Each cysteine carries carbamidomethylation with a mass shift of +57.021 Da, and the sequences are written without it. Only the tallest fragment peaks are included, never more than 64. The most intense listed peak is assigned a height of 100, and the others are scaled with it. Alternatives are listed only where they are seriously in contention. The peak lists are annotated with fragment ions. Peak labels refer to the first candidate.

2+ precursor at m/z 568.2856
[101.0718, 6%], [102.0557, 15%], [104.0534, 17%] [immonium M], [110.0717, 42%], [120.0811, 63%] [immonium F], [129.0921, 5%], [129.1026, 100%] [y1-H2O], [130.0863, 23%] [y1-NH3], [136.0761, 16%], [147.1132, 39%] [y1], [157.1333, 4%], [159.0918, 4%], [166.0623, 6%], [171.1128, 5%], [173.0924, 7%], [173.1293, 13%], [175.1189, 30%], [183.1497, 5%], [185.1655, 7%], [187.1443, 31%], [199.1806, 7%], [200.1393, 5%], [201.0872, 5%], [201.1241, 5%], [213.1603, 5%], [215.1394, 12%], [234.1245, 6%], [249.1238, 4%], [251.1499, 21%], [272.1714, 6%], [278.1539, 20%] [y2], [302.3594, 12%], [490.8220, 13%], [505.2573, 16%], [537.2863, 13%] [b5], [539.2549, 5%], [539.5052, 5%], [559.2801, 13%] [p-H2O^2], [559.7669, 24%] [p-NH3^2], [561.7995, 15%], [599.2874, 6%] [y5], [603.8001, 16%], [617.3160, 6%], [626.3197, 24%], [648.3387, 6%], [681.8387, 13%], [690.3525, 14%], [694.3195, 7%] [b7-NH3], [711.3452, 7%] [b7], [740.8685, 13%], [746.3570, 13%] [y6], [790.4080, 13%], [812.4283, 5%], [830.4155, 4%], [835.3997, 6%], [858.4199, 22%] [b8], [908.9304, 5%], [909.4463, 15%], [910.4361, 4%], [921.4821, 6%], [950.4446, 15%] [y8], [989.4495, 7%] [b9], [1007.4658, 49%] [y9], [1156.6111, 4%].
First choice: KGGFFSSFMK
Certainty: confident, 99%
Modifications: none
Molecular formula: C54H78N12O13S
Intensity explained: 47%
Protein: Tyrosine-protein kinase ABL2 (ABL2, P42684)
Residues: 649-658
Taxon: Homo sapiens
Residues whose order the peaks leave open: G3-F4

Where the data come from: Sample organism: Homo sapiens. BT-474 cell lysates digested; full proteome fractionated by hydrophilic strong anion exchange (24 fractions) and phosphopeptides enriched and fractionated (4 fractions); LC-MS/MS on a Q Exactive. The sample: material: cultured breast cancer cells. Cleaved with trypsin. Precursor fragmentation: HCD.